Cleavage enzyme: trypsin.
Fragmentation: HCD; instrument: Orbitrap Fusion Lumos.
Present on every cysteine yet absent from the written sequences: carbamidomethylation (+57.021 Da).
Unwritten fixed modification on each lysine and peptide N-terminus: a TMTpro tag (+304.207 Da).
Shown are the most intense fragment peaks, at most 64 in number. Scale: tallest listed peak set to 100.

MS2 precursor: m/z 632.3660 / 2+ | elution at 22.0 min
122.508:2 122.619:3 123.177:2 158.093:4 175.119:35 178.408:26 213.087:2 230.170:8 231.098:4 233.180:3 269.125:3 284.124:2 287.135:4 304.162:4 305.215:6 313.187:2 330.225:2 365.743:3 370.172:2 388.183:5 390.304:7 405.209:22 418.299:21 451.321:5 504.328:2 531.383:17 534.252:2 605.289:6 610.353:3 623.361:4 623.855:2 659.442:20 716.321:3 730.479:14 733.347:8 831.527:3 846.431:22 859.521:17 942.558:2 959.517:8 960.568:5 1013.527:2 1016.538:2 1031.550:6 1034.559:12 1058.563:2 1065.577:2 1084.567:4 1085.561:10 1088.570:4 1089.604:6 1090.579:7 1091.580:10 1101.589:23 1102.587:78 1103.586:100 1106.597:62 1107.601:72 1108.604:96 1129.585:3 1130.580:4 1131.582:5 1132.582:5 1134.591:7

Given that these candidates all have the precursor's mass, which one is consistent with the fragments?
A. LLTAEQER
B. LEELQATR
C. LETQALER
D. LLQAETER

Candidate D, LLQAETER.

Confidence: almost certain, 99%
Labelled peaks:
175.119: y1+
304.162: y2+
405.209: y3+
534.252: y4+
605.289: y5+
733.347: y6+
846.431: y7+
418.299: b1+
531.383: b2+
659.442: b3+
730.479: b4+
859.521: b5+
960.568: b6+
1089.604: b7+
158.093: y1-NH3+
287.135: y2-NH3+
388.183: y3-NH3+
716.321: y6-NH3+
942.558: b6-H2O+
390.304: a1+
831.527: a5+
623.361: precursor-H2O++
623.855: precursor-NH3++
313.187: int(LQA)
305.215: whole tag